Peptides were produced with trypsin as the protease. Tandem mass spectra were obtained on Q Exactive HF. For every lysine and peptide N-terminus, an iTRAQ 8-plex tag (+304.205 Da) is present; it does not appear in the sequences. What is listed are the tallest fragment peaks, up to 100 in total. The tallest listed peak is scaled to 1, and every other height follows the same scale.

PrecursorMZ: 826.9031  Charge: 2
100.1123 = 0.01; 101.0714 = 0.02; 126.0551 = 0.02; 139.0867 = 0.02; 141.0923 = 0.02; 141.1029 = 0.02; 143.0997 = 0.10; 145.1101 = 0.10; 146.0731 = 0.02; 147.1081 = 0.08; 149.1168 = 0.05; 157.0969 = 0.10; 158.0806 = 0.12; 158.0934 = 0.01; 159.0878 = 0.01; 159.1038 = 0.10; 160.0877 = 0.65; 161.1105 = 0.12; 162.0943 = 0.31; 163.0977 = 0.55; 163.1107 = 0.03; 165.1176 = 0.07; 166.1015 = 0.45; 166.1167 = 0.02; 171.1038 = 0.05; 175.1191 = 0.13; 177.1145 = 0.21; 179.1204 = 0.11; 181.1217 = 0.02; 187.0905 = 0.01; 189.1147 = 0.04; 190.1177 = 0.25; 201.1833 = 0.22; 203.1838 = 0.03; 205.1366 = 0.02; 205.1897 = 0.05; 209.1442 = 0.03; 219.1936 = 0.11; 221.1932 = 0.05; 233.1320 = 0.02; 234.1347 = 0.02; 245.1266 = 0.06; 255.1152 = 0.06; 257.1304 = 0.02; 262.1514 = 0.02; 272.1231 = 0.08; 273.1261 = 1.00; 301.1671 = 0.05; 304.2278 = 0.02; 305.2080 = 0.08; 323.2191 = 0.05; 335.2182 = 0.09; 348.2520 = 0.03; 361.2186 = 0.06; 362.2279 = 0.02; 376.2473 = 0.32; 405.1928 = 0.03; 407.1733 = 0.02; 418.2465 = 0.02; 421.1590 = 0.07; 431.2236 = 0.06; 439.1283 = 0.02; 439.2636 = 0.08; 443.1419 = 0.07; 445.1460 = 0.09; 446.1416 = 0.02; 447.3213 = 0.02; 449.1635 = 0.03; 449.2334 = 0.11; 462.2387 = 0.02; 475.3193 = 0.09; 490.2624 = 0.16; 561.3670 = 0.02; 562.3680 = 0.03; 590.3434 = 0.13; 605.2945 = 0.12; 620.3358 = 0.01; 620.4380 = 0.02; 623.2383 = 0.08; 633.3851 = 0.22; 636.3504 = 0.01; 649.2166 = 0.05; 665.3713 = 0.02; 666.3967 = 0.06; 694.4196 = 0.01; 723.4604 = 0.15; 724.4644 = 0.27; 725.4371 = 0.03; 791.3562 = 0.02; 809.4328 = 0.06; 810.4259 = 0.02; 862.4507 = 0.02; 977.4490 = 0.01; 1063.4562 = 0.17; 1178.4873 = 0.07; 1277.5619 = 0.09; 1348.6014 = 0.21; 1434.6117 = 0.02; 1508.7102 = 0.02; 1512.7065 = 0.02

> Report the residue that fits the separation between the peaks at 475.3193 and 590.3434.
Difference 115.0241, in line with aspartate (D) (residue mass 115.0269).

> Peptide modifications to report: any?
No modifications to list.

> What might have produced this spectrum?
* AVDSGQADDEVSR [0.99]

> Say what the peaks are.
101.0714 imm Q | 158.0934 y1-NH3 | 175.1191 y1 | 245.1266 y2-NH3 | 262.1514 y2 | 348.2520 a1 | 361.2186 y3 | 376.2473 b1 | 447.3213 a2 | 475.3193 b2 | 490.2624 y4 | 590.3434 b3 | 605.2945 y5 | 791.3562 y7 | 862.4507 b6 | 1063.4562 y10 | 1178.4873 y11 | 1277.5619 y12

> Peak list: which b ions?
b1, b2, b3 and b6.

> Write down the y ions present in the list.
y1, y2, y3, y4, y5, y7, y10, y11 and y12.

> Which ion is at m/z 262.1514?
Peak at m/z 262.1514, assigned y2: the last 2 residues (SR), charge 1+.

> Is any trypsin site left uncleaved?
None.